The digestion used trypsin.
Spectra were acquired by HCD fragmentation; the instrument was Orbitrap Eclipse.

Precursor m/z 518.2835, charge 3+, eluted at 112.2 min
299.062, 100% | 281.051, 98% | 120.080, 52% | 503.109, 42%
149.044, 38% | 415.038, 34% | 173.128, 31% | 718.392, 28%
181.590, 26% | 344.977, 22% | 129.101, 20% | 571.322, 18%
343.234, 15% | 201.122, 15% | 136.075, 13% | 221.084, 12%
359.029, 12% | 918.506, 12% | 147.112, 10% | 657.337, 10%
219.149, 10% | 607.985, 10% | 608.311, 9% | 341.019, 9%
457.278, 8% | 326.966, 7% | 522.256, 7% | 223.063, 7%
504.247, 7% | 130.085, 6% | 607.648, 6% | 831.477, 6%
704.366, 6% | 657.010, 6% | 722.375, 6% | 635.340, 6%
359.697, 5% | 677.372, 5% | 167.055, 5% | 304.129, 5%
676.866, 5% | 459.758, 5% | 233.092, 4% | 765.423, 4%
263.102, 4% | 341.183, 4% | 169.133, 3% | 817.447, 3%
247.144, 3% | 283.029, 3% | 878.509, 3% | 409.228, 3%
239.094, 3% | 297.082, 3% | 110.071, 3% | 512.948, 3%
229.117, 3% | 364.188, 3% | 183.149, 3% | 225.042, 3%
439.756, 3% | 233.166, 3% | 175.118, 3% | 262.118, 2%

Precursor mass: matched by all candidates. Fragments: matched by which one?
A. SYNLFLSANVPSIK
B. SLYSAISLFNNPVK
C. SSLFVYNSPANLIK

B = SLYSAISLFNNPVK. Matched b and y ions: 1 for A, 15 for B and 1 for C.

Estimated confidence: very strong
Peak labels: 120.080 [F immonium], 129.101 [y1-18], 130.085 [y1-17], 136.075 [Y immonium], 147.112 [y1], 173.128 [a2], 201.122 [b2], 343.234 [y3], 359.697 [y6^2+], 364.188 [b3], 457.278 [y4], 459.758 [y8^2+], 504.247 [b5-18], 522.256 [b5], 571.322 [y5], 635.340 [b6], 676.866 [y12^2+], 677.372 [y12^2+ isotope], 704.366 [b7-18], 718.392 [y6], 722.375 [b7], 817.447 [b8-18], 831.477 [y7], 918.506 [y8]